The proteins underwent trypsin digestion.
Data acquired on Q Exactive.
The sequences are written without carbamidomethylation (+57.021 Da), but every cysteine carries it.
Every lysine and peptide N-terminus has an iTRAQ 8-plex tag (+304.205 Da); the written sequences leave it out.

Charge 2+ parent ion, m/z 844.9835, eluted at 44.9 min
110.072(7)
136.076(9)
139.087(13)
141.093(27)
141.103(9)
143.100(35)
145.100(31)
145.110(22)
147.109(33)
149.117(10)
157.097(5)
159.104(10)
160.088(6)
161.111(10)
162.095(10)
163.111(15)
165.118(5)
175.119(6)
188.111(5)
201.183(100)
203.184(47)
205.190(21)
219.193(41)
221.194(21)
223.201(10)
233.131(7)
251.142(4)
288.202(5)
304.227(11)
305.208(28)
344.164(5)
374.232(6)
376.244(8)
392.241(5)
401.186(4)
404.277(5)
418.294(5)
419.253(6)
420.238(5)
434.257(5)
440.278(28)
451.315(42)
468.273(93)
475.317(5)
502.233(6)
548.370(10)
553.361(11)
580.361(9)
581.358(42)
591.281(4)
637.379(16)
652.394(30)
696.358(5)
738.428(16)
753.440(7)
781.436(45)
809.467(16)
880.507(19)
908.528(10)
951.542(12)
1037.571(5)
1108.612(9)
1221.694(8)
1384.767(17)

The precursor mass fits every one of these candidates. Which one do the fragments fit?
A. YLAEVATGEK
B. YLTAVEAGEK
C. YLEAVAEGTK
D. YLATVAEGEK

A
Counting the matched b and y ions gives 15 for A, 8 for B, 11 for C and 10 for D.

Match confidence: very high, 99%
Fragment annotation:
468.273  b1
781.436  b4
581.358  b2
451.315  y1
652.394  b3
440.278  a1
880.507  b5
637.379  y3
809.467  y5
738.428  y4
951.542  b6
553.361  a2
908.528  y6
1108.612  y8
136.076  imm(Y)
580.361  y2
1221.694  y9
753.440  a4
1037.571  y7